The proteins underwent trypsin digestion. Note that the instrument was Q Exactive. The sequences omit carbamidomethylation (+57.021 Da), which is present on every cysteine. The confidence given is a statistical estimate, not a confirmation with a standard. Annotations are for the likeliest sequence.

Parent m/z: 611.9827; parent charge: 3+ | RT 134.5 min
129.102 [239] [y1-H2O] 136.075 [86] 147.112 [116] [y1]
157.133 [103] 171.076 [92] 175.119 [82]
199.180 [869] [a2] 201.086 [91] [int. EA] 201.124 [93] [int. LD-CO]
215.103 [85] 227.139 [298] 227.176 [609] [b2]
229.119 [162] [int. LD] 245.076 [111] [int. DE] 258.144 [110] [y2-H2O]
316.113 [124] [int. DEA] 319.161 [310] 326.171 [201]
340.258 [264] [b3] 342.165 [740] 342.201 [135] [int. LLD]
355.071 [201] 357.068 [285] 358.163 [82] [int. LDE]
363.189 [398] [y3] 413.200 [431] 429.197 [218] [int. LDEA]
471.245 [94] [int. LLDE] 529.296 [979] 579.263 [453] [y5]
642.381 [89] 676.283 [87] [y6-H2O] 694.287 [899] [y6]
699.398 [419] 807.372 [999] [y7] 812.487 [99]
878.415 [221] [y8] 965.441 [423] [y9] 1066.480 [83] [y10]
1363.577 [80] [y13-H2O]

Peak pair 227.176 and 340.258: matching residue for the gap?
The two peaks differ by 113.082; this matches leucine or isoleucine (L/I), residue mass 113.084.

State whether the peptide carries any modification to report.
None.

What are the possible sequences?
ILLLDEATSALDSESEK
Estimated confidence: 0.99

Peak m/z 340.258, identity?
m/z 340.258 is labelled b3, which refers to the first 3 residues (ILL), charge 1+.

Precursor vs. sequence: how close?
The deviation from the calculated m/z of 611.9824 is +0.4 ppm.

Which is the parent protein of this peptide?
ABCB1 (MEDL_34698, A0A8S3SN35), residues 1020 to 1036.

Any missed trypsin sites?
No.